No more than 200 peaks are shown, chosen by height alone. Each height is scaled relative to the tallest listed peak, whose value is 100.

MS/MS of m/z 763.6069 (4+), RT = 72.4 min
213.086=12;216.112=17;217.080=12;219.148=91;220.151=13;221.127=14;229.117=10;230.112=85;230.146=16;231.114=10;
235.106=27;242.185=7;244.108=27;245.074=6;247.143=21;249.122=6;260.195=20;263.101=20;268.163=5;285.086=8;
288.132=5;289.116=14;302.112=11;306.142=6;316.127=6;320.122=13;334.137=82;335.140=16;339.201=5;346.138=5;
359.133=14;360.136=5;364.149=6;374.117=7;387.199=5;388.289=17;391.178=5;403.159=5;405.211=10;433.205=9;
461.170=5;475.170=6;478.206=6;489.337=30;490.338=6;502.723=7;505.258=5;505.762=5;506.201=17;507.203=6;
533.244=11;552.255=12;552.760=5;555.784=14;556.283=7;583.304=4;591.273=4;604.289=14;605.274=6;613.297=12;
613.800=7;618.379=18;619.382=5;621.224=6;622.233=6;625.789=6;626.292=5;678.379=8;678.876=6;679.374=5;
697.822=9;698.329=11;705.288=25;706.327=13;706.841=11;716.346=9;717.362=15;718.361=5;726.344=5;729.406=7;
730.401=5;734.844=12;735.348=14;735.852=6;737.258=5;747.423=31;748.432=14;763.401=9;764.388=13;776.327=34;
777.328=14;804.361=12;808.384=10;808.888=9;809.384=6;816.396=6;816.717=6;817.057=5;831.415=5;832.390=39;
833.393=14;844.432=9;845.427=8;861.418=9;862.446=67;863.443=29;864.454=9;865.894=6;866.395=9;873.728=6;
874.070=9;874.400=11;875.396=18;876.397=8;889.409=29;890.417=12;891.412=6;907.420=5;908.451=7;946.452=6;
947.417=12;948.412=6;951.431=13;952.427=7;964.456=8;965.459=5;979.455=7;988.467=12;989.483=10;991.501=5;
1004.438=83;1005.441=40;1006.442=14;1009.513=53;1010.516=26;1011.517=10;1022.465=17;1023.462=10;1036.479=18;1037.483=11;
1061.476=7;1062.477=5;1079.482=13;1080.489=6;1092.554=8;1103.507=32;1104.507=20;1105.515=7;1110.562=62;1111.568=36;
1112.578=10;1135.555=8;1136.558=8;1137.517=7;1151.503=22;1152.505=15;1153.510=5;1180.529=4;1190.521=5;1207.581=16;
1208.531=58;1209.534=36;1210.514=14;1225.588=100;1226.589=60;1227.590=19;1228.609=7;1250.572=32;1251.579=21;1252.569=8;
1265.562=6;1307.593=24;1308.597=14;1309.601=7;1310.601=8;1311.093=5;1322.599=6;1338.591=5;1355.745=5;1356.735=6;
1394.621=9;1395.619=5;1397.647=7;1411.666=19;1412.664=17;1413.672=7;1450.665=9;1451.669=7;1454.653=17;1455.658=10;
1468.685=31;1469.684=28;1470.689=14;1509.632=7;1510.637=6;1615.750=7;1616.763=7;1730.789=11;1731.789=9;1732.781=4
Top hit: GEFVGDFRNDAIDFGWDTFDEETKLK
Confidence in the match: 0.99
Theoretical neutral mass: 3050.3934 Da
Matched intensity: 57%
Backbone bonds with an ion: 17 of 25
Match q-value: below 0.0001
Species: Phaeodactylum tricornutum
Observed mass: 3050.398 Da
Order not shown by the fragments: G1-F3, G5-N9, D10-A11, L25-K26
Peak identities: {"260.195": "y2", "388.289": "y3", "489.337": "y4", "618.379": "y5", "747.423": "y6", "862.446": "y7", "1009.513": "y8", "505.258": "y8++", "1110.562": "y9", "555.784": "y9++", "1225.588": "y10", "613.297": "y10++", "1411.666": "y11", "1468.685": "y12", "734.844": "y12++", "1615.750": "y13", "808.384": "y13++", "1730.789": "y14", "865.894": "y14++", "873.728": "y22+++", "334.137": "b3", "433.205": "b4", "1022.465": "b9", "1208.531": "b11", "242.185": "y2-H2O", "729.406": "y6-H2O", "730.401": "y6-NH3", "844.432": "y7-H2O", "991.501": "y8-H2O", "1092.554": "y9-H2O", "1207.581": "y10-H2O", "604.289": "y10-H2O++", "697.822": "y11-NH3++", "1450.665": "y12-H2O", "316.127": "b3-H2O", "1190.521": "b11-H2O", "306.142": "a3", "405.211": "a4", "1180.529": "a11", "216.112": "int. GW-CO", "217.080": "int. DT", "219.148": "int. FV-CO", "221.127": "int. TF-CO", "229.117": "int. ID", "230.146": "int. TK", "235.106": "int. DF-CO", "244.108": "int. GW", "245.074": "int. DE", "247.143": "int. FV", "249.122": "int. TF", "263.101": "int. DF", "302.112": "int. WD", "320.122": "int. GDF", "346.138": "int. DTF-H2O", "359.133": "int. GWD", "360.136": "int. EET", "364.149": "int. DTF", "374.117": "int. DEE", "403.159": "int. WDT", "506.201": "int. DFGW", "533.244": "int. DFRN", "220.151": "int. FV-CO 13C", "335.140": "b3 13C", "490.338": "y4 13C", "505.762": "y8++ 13C", "507.203": "int. DFGW 13C", "556.283": "y9++ 13C", "613.800": "y10++ 13C", "619.382": "y5 13C", "698.329": "y11-NH3++ 13C", "735.348": "y12++ 13C", "735.852": "y12++ 13C2", "748.432": "y6 13C", "808.888": "y13++ 13C", "809.384": "y13++ 13C2", "863.443": "y7 13C", "864.454": "y7 13C2", "866.395": "y14++ 13C", "1010.516": "y8 13C", "1011.517": "y8 13C2", "1023.462": "b9 13C", "1111.568": "y9 13C", "1112.578": "y9 13C2", "1209.534": "b11 13C", "1226.589": "y10 13C", "1227.590": "y10 13C2", "1412.664": "y11 13C", "1413.672": "y11 13C2", "1451.669": "y12-H2O 13C", "1469.684": "y12 13C", "1470.689": "y12 13C2", "1616.763": "y13 13C", "1731.789": "y14 13C", "1732.781": "y14 13C2"}

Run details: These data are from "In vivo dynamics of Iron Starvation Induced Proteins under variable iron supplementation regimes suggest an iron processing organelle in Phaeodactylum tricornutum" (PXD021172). Source organism: Phaeodactylum tricornutum. The sample: material: cells. enzyme=trypsin. Source instrument: Q Exactive Plus.